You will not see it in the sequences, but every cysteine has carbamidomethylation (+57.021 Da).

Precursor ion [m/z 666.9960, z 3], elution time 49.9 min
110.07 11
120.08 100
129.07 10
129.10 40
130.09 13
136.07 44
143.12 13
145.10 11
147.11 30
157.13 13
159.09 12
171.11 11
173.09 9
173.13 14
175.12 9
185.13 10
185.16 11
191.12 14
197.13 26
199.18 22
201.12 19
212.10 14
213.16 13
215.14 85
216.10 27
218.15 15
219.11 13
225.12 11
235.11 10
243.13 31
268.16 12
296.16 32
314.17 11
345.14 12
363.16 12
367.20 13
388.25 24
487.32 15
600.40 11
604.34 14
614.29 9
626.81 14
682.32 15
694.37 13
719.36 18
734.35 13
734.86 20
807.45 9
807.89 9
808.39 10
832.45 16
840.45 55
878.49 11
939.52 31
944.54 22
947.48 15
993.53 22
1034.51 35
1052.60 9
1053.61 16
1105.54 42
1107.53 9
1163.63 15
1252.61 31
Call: unassigned

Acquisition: The sample: organism: human gut metagenome; material: feces (ex vivo cultured gut microbiota). Protease for the digest: trypsin. Peptides were fragmented with HCD and the spectra were recorded on Orbitrap Exploris 480.